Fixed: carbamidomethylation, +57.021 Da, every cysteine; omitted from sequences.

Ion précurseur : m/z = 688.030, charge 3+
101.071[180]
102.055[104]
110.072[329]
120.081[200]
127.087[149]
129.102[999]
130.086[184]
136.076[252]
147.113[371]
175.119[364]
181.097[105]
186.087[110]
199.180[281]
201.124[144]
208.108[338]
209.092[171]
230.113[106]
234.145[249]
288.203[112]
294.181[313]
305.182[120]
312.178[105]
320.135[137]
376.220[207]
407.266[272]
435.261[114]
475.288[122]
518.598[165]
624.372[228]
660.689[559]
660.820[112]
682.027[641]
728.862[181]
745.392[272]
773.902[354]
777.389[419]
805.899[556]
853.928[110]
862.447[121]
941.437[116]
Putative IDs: {"QPLLGPPESM(+15.99)REHVVAASK": "almost certain, 99%"}
Mods: oxidation on M10 | Calculated mass: 2061.0677 Da | Intensity explained: 63% | Bond coverage: 9 of 18 | Order taken from the database: Q1-L3, P7-V14
Fragment ions:
147.11  y1
234.15  y2
305.18  y3
376.22  y4
475.29  y5
728.86  y13 2+
777.39  y14 2+
805.90  y15 2+
862.45  y16 2+
129.10  y1-H2O
130.09  y1-NH3
745.39  y14-CH4SO 2+
773.90  y15-CH4SO 2+
853.93  y16-NH3 2+
208.11  b2-H2O
209.09  b2-NH3
435.26  b4-NH3
101.07  a1
682.03  precursor-H2O 3+
230.11  int. AAS
102.06  Imm-E
110.07  Imm-H

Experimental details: The sample comes from Homo sapiens. Experimental condition: strain: primary erythroid progenitor (CFU-E) cells; material: whole cell lysate; clinical group: healthy donor; treatment: unstimulated, growth factor deprived; method: label-free LC-MS/MS, Q Exactive. Proteins were subjected to digestion with trypsin. MS/MS fragmentation: HCD.